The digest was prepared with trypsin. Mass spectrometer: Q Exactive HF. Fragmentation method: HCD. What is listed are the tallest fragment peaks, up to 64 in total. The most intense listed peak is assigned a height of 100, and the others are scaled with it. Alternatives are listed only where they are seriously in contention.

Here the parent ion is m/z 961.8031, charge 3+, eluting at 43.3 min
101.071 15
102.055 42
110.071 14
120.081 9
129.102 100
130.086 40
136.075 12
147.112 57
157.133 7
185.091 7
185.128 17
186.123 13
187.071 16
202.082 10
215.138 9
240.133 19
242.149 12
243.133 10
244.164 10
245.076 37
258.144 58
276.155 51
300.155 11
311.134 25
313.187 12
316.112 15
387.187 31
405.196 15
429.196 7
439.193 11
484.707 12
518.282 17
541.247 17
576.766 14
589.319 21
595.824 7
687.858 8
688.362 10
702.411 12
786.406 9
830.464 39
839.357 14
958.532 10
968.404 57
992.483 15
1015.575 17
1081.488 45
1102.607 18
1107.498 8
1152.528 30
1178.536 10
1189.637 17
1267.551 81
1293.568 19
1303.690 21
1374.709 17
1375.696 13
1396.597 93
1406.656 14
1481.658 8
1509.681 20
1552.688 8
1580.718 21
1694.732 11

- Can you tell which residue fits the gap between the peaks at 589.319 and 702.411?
  The peaks are 113.092 apart, matching leucine or isoleucine (L/I) with residue mass 113.084.

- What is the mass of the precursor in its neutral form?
  It comes to 2882.387 Da, via (m/z − 1.00728) × 3.

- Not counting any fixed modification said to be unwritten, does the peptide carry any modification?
  Yes, modified as follows: cyclisation to pyroglutamate on the N-terminus.

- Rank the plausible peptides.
  #1 [-17.0265]-QAQQERDELADEIANSSGKGALALEEK, probability 99%

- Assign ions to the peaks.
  {"y(1) +K": 147.11, "y(2) +E": 276.16, "y(3) +E": 405.20, "y(4) +L": 518.28, "y(5) +A": 589.32, "y(6) +L": 702.41, "y(8) +GA": 830.46, "y(10) +GK": 1015.58, "y(11) +S": 1102.61, "y(12) +S": 1189.64, "y(13) +N": 1303.69, "y(14) +A": 1374.71, "y(14) 2+": 687.86, "b(3) +[-17.0265]-QAQ": 311.13, "b(4) +Q": 439.19, "b(7) +ERD": 839.36, "b(8) +E": 968.40, "b(8) 2+": 484.71, "b(9) +L": 1081.49, "b(9) 2+": 541.25, "b(10) +A": 1152.53, "b(10) 2+": 576.77, "b(11) +D": 1267.55, "b(12) +E": 1396.60, "b(13) +I": 1509.68, "b(14) +A": 1580.72, "y(1)-H2O": 129.10, "y(1)-NH3": 130.09, "y(2)-H2O": 258.14, "y(3)-H2O": 387.19, "int. LA-CO": 157.13, "int. LA": 185.13, "int. GK": 186.12, "int. AD": 187.07, "int. NS": 202.08, "int. EL-CO": 215.14, "int. GAL": 242.15, "int. EL": 243.13, "int. DE": 245.08, "int. LAD": 300.16, "int. GALA": 313.19, "int. ADE": 316.11, "int. DELA": 429.20, "imm. Q": 101.07, "imm. E": 102.06, "y(14) 2+ 13C": 688.36}

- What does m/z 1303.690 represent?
  m/z 1303.690 is identified as y(13), representing the last 13 residues (NSSGKGALALEEK), charge 1+.

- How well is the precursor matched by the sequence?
  Calculated m/z: 961.8037; error: -0.7 ppm.

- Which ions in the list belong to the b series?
  b3, b4, b7, b8, b9, b10, b11, b12, b13 and b14.

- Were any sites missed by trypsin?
  2: after R6 and K19.